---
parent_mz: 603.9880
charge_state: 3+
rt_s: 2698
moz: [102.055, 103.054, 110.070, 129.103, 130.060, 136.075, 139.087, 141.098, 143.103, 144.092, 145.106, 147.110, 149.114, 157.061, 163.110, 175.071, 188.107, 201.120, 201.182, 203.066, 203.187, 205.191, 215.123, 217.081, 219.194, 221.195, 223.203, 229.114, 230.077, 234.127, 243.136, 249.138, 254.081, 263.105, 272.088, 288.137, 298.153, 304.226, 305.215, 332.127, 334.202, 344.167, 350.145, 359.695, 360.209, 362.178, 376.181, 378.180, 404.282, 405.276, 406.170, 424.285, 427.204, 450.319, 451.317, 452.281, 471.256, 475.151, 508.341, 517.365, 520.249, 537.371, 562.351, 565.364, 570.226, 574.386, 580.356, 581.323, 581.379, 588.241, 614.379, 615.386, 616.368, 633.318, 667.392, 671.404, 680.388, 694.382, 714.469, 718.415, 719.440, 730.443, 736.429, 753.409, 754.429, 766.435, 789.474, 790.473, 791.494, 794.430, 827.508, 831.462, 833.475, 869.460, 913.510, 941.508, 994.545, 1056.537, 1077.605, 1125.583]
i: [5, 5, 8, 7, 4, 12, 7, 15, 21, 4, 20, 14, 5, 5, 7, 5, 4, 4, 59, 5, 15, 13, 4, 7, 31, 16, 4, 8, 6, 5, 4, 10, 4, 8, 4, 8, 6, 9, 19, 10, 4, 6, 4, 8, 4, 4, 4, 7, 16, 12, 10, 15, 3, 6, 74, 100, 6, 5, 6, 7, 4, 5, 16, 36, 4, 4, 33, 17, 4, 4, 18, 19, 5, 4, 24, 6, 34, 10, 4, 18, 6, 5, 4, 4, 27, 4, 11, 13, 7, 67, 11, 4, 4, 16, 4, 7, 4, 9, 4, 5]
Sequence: [iTRAQ8plex]-FLDNFDSSEK[iTRAQ8plex]
Certainty: 0.99
Modified residues: an iTRAQ 8-plex tag on the N-terminus and an iTRAQ 8-plex tag on K10
Monoisotopic mass: 1808.9406 Da
Mass error: +0.9 ppm
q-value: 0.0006
Explained peaks: Imm-E = 102.06, whole tag = 305.22, y3 2+ = 334.20, a1 = 424.29, y1 = 451.32, b1 = 452.28, a2 = 537.37, y2-H2O = 562.35, b2 = 565.36, y2 = 580.36, y3 = 667.39, b3 = 680.39, y4 = 754.43, a4 = 766.44, b4 = 794.43, y5 = 869.46, a5 = 913.51, b5 = 941.51, b6 = 1056.54

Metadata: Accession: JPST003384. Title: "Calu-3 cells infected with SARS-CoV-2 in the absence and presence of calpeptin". This one is from Homo sapiens. Cell lysate proteins digested and fractionated (apparently cation exchange, CEX fractions); 85 min LC gradient on a TripleTOF 5600. Experimental condition: strain: Calu-3; material: cells. The protein sample was treated with trypsin for digestion. The measurements were made on TripleTOF 5600.